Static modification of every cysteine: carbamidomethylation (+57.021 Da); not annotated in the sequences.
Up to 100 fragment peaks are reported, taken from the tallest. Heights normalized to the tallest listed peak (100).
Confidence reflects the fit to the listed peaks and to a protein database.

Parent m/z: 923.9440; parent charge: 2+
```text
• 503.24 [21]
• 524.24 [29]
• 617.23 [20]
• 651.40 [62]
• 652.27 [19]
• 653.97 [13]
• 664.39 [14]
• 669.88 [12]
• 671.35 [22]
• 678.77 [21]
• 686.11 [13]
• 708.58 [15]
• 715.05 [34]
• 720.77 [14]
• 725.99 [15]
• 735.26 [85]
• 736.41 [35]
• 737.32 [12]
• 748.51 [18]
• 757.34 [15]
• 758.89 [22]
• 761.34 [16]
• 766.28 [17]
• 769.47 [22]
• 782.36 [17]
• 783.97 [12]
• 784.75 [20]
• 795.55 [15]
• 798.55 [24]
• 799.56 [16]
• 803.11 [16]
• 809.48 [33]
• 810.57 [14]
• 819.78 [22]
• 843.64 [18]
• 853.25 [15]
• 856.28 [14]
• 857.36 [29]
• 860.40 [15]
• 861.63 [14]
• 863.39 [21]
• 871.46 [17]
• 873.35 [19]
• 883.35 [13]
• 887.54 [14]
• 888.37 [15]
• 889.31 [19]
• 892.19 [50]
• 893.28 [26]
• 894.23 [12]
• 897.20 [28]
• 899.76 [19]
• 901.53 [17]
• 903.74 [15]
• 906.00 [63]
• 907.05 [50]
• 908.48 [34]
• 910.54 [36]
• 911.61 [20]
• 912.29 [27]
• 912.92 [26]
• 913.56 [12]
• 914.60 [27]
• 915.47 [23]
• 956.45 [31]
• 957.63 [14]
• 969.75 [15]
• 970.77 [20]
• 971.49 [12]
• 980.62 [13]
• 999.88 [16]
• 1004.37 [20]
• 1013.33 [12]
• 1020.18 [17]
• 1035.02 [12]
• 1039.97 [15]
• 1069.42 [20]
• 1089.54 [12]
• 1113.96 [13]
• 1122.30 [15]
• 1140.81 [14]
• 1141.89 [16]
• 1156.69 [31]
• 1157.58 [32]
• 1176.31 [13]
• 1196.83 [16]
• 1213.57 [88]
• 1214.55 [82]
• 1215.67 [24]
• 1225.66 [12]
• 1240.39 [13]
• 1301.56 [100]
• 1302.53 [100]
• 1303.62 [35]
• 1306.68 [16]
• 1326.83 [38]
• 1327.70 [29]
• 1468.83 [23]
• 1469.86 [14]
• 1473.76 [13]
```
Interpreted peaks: 524.24 (y4), 809.48 (y6 +WV), 956.45 (y7 +M(ox)), 1156.69 (y9 +SL), 1213.57 (y10 +G), 1326.83 (y11 +L), 1473.76 (y12 +F), 503.24 (b5-H2O), 1306.68 (b12-NH3), 810.57 (y6 M+1), 957.63 (y7 M+1), 1214.55 (y10 M+1), 1327.70 (y11 M+1)
Assignment: TGNTFLGSLM(ox)WVDYAR
Chance of being right: 90%
Could also be: none
Modifications: oxidation on M10
Cleavages seen: 7 of 15
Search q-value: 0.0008
Measured neutral mass: 1845.873 Da

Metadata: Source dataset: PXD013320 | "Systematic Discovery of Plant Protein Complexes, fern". The origin of the sample is Ceratopteris richardii. Conditions of this sample: run type: fraction series; material: frond extract; extract: native extract, size exclusion chromatography. The protease here was trypsin. The mass spectrometer was Orbitrap Fusion. Expect fragment mass errors of up to 0.5 m/z.